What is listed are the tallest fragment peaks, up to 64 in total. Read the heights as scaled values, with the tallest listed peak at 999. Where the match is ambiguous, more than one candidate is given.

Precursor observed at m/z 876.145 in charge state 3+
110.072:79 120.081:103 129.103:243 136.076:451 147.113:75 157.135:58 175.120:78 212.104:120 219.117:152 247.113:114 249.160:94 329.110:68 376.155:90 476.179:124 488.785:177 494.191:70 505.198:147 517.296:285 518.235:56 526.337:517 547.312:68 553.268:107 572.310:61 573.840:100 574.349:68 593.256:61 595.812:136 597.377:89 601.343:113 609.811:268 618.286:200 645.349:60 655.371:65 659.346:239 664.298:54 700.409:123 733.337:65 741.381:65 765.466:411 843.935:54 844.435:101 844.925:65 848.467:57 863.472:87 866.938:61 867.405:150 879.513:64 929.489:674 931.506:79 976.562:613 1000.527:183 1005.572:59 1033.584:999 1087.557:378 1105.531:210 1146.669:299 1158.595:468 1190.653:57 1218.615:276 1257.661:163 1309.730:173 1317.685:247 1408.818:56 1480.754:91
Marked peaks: 147.113 y1 +K; 526.337 y5; 597.377 y6 +A; 765.466 y8 +PA; 879.513 y9 +N; 976.562 y10 +P; 488.785 y10(2+); 1033.584 y11 +G; 517.296 y11(2+); 1146.669 y12 +I; 573.840 y12(2+); 1309.730 y13 +Y; 655.371 y13(2+); 1190.653 y22(2+); 247.113 b2 +M[Oxidation]V; 376.155 b3 +E; 505.198 b4 +E; 618.286 b5 +I; 1105.531 b9; 553.268 b9(2+); 1218.615 b10 +I; 609.811 b10(2+); 1317.685 b11 +V; 659.346 b11(2+); 1480.754 b12 +Y; 129.103 y1-H2O; 219.117 a2; 212.104 internal-PN; 572.310 internal-PDFIV; 120.081 imm F; 136.076 imm Y
Rank 1: M[Oxidation]VEEIKPDFIVYIGPNPAAPGPKK
Assignment confidence: confident
Close rivals: -
Calculated mass: 2625.3876 Da
Protein: F420-dependent methylenetetrahydromethanopterin dehydrogenase (mtd, Q6M099)
Protein positions: 55-78
Observed mass: 2625.413 Da

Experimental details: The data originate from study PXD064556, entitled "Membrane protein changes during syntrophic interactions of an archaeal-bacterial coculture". The study covers Nitratidesulfovibrio vulgaris str. Hildenborough and Methanococcus maripaludis S2. Digestion protease: trypsin. Instrument: Orbitrap Exploris 480; fragmentation: HCD.